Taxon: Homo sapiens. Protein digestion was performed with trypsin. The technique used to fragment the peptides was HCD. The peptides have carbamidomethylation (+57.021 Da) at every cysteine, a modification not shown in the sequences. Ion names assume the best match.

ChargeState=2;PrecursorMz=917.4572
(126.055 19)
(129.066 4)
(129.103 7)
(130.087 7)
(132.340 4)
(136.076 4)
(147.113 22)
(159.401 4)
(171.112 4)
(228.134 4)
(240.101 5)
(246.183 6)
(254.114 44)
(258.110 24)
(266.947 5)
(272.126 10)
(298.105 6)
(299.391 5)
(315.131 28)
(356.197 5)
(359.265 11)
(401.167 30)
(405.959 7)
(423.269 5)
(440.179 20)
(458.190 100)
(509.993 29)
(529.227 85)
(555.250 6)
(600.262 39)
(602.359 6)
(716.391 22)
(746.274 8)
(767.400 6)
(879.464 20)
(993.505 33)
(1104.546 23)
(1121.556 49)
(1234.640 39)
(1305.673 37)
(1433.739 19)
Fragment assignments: 147.11: y1 +K, 246.18: y2 +V, 359.27: y3 +L, 602.36: y5 +NE, 716.39: y6 +N, 879.46: y7 +Y, 993.51: y8 +N, 1121.56: y9 +Q, 1234.64: y10 +L, 1305.67: y11 +A, 1433.74: y13 +GA, 458.19: b4, 529.23: b5 +A, 600.26: b6 +A, 129.10: y1-H2O, 130.09: y1-NH3, 1104.55: y9-NH3, 129.07: internal GA, 136.08: Y immonium
Top hit: (carb)-TQQGAALQNYNNELVK
Confidence in the match: 90%
Not ruled out: -
Molecular formula: C77H124N24O28; Monoisotopic mass: 1832.9017 Da; Precursor error: -1.0 ppm; Explained intensity: 66%; Bond coverage: 12 of 15; Source protein: Microtubule nucleation factor SSNA1 (SSNA1, O43805); Order taken from the database: T1-Q3, N12-E13